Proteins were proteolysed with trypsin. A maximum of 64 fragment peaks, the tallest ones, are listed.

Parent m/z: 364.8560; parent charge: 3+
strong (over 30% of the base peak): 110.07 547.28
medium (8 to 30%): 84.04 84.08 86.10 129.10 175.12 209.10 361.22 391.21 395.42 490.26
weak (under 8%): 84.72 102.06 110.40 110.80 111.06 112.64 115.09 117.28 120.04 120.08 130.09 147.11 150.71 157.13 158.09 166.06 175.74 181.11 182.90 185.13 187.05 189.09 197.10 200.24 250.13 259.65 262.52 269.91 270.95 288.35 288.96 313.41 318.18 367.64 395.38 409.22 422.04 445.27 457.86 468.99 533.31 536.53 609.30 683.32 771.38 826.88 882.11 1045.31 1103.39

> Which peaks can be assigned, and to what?
175.12 (y1 +R) | 361.22 (y3 +SV) | 490.26 (y4 +E) | 547.28 (y5 +G) | 771.38 (y7 +SH) | 209.10 (b2 +HA) | 409.22 (b4 +LS) | 158.09 (y1-NH3) | 391.21 (b4-H2O) | 181.11 (a2) | 157.13 (internal AL-CO) | 185.13 (internal AL) | 84.04 (imm. E-H2O) | 86.10 (imm. L/I) | 102.06 (imm. E) | 110.07 (imm. H)

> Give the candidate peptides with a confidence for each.
1. HALSHGESVR: very strong, 99%

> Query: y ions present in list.
y1, y3, y4, y5 and y7.